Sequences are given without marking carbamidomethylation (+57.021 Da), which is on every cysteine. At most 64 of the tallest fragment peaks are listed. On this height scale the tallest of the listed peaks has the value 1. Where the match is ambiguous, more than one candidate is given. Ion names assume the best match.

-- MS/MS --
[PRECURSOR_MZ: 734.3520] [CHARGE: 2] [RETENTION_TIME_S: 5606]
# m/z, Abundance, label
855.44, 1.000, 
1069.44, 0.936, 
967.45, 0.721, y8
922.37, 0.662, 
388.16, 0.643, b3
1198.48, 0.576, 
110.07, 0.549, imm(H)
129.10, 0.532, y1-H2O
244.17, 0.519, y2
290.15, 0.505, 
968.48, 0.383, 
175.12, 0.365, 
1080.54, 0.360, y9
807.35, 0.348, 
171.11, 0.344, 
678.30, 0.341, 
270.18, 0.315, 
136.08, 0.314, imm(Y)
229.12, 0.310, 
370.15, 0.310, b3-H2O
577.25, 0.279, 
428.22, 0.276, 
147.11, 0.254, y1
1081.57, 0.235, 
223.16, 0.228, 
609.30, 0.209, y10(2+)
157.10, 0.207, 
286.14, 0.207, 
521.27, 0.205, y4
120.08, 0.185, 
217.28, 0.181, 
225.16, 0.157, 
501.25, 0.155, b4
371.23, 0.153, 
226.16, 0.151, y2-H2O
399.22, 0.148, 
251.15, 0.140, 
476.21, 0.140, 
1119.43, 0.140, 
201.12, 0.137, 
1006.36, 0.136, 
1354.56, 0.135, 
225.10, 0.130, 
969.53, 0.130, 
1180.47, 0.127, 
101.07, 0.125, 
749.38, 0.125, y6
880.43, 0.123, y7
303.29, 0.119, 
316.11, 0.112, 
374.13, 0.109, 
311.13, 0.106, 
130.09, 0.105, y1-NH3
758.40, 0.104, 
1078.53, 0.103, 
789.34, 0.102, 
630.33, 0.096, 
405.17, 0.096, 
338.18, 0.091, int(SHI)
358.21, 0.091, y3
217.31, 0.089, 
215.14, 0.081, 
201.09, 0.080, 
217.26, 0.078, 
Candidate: YSHISMLDYNPK, probability 0.99
Elemental formula: C66H98N16O20S
Mass error: +2.1 ppm
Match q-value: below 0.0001
Measured neutral mass: 1466.689 Da
Residues the ladder does not order: Y1-S2, L7-D8

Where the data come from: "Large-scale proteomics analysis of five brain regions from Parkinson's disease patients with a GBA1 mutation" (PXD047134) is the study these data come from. Biological source: Homo sapiens. The sample: material: brain tissue; clinical group: control. The peptides result from digestion with trypsin. Measured on Q Exactive HF (HCD).